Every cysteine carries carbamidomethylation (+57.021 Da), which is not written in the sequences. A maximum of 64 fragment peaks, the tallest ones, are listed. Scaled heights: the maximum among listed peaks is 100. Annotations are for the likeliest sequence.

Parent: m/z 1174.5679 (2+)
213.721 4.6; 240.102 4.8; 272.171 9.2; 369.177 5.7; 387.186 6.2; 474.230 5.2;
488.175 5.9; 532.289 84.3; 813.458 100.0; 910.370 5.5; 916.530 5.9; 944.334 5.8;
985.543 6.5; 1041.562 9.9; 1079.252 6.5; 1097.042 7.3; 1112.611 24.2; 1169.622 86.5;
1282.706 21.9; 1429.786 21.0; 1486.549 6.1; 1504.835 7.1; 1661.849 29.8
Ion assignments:
y2 +PR 272.171
y4 +PY 532.289
y7 +PAI 813.458
y9 +EV 1041.562
y10 +A 1112.611
y11 +G 1169.622
y12 +L 1282.706
y13 +F 1429.786
b4 488.175
Rank 1: DGWESLCAFLGAEVPAIPYPR
Conf.: 90%
Modifications: only the fixed ones
Elemental formula: C108H158N26O31S
Calculated monoisotopic mass: 2347.1307 Da
Precursor error: -4.0 ppm
Intensity explained: 77%
Bonds covered: 9 of 20
Species: Nematostella vectensis
Neutral mass: 2347.121 Da

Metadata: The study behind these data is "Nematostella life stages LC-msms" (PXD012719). The sample originates from Nematostella vectensis. Digestion of the proteins employed trypsin. Run on Q Exactive. Processing: isotope clusters collapsed and converted to charge 1; other peaks left as measured.